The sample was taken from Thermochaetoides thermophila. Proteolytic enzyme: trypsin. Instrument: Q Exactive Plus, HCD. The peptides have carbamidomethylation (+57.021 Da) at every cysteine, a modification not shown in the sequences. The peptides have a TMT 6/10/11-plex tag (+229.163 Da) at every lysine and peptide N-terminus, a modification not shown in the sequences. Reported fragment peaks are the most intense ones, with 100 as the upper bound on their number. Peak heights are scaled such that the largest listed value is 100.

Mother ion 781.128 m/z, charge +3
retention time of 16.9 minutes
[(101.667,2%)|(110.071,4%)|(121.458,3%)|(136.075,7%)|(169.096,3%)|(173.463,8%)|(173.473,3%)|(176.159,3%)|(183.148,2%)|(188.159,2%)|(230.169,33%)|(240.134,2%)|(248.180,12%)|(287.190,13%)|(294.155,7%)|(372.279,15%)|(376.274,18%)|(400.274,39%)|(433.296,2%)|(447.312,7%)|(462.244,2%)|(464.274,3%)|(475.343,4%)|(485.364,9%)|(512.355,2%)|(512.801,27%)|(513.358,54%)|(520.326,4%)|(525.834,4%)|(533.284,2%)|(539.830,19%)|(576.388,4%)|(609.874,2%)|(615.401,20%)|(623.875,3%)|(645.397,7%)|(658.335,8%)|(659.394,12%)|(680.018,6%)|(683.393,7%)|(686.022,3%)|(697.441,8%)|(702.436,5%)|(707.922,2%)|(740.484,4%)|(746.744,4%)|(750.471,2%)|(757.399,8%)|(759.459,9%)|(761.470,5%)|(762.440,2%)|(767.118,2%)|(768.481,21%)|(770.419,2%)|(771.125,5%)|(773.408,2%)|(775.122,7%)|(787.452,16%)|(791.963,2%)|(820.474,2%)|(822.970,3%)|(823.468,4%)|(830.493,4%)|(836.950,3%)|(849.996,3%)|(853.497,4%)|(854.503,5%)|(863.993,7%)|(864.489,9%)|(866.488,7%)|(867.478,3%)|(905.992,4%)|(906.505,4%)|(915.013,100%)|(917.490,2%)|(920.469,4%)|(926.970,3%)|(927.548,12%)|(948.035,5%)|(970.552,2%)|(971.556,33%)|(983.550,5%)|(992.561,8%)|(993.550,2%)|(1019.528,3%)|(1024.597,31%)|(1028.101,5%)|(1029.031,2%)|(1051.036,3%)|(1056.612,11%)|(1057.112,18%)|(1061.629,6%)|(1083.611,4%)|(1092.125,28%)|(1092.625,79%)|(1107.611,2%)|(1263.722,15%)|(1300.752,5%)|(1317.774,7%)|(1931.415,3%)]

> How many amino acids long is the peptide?
The peptide is 21 residues long.

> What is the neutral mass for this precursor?
2340.362 Da, calculated as (m/z − 1.00728) × 3.

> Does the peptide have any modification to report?
Modifications to report: none.

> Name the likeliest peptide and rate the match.
GILPSAPGRPAAPPAGSPAAK [99%]

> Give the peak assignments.
169.096 (internal-AP), 230.169 (tag ion), 240.134 (internal-PAA), 287.190 (b1), 372.279 (a2), 376.274 (y1), 400.274 (b2), 447.312 (y2), 464.274 (y8^2), 485.364 (a3), 512.801 (y9^2), 513.358 (b3), 539.830 (b9^2), 615.401 (y4), 623.875 (b11^2), 659.394 (b12^2), 697.441 (b5), 702.436 (y5), 707.922 (b13^2), 740.484 (a6), 750.471 (b6-H2O), 759.459 (y6), 768.481 (b6), 775.122 (precursor-H2O^3), 787.452 (y15^2), 791.963 (b15^2), 820.474 (b16^2), 822.970 (y16^2), 823.468 (y16^2 isotope), 830.493 (y7), 863.993 (b17^2), 864.489 (b17^2 isotope), 866.488 (y17^2), 906.505 (y18-NH3^2), 915.013 (y18^2), 927.548 (y8), 948.035 (b19^2), 971.556 (y19^2), 983.550 (b20^2), 1024.597 (y9), 1028.101 (y20^2), 1061.629 (b9-NH3), 1263.722 (y12), 1300.752 (b12-NH3), 1317.774 (b12)